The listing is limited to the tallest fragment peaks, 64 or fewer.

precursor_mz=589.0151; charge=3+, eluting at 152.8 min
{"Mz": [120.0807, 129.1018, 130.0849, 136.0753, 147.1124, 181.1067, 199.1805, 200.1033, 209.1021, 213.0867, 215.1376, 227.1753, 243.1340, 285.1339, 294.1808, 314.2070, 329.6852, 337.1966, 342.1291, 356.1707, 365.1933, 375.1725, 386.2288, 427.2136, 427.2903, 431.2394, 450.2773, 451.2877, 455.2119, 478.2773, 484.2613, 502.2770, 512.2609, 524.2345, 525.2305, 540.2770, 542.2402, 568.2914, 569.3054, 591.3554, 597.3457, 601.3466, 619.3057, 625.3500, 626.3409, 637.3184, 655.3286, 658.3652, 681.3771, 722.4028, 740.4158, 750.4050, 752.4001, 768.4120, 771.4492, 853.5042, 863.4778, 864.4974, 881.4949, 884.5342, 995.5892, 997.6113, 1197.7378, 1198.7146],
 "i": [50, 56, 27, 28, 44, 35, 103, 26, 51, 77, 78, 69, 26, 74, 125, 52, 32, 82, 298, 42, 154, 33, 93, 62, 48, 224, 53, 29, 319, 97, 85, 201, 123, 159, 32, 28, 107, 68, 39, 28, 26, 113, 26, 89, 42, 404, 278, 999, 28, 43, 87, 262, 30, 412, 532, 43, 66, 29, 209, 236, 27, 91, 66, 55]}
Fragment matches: 147.1124 is y1 +K | 294.1808 is y2 +F | 431.2394 is y3 +H | 502.2770 is y4 +A | 601.3466 is y5 +V | 658.3652 is y6 +G | 329.6852 is y6++ | 771.4492 is y7 +L | 386.2288 is y7++ | 884.5342 is y8 +L | 997.6113 is y9 +L | 1197.7378 is y11 +SI | 455.2119 is b4 | 568.2914 is b5 +I | 655.3286 is b6 +S | 768.4120 is b7 +I | 881.4949 is b8 +L | 129.1018 is y1-H2O | 130.0849 is y1-NH3 | 637.3184 is b6-H2O | 750.4050 is b7-H2O | 863.4778 is b8-H2O | 740.4158 is a7 | 853.5042 is a8 | 181.1067 is internal-AH-CO | 199.1805 is internal-IL-CO | 209.1021 is internal-AH | 213.0867 is internal-PD | 215.1376 is internal-EI-CO | 227.1753 is internal-IL | 243.1340 is internal-EI | 285.1339 is internal-HF | 314.2070 is internal-ISI | 342.1291 is internal-PDE | 356.1707 is internal-AHF | 365.1933 is internal-GVAH | 427.2903 is internal-ISIL | 542.2402 is internal-PDEIS | 120.0807 is imm F
Match: IPDEISILLLGVAHFK
How sure: confident
Could also be: none
Modifications: none
Calculated mass: 1764.0186 Da
Error: +2.8 ppm
Intensity explained: 83%
Bond coverage: 12 of 15
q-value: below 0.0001
Protein match: Pigment epithelium-derived factor (SERPINF1, P36955)
Organism: Homo sapiens
Neutral mass: 1764.023 Da

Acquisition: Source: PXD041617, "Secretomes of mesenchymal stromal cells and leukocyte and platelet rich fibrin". In terms of species, the sample is from Homo sapiens. Experimental condition: material: L-PRF conditioned medium; extract: conditioned medium, 3 kDa ultrafiltration. Digestion enzyme: trypsin. Fragment spectra were generated by HCD and measured on LTQ Orbitrap Elite.